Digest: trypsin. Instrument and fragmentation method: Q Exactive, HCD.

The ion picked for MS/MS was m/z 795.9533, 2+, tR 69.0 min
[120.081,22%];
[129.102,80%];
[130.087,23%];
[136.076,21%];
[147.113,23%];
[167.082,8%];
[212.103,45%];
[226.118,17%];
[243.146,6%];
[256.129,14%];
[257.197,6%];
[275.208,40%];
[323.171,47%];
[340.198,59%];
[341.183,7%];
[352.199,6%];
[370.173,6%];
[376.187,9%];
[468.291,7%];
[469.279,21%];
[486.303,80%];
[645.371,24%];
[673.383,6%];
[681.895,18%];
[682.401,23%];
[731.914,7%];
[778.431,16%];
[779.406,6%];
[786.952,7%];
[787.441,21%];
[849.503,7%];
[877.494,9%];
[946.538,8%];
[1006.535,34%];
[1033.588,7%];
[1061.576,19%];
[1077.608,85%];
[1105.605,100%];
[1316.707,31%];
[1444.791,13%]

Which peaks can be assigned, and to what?
y1 = 147.113, y2 = 275.208, y4 = 486.303, y8 = 946.538, y11++ = 681.895, b3 = 376.187, b5 = 645.371, b8 = 1006.535, b9 = 1105.605, b11 = 1316.707, b12 = 1444.791, y1-H2O = 129.102, y1-NH3 = 130.087, y2-H2O = 257.197, y4-H2O = 468.291, y4-NH3 = 469.279, y11-NH3++ = 673.383, a9 = 1077.608, precursor-H2O++ = 786.952, precursor-NH3++ = 787.441, int(PN) = 212.103, int(NK) = 243.146, int(PNK) = 340.198, Imm-F = 120.081, Imm-Y = 136.076, y11++ M+1 = 682.401

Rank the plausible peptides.
LDFLRPYTVPNKK
Estimated confidence: firm

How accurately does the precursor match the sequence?
Since the calculated m/z is 795.9538, the error works out to -0.6 ppm.

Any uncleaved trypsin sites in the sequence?
1 skipped, after K12.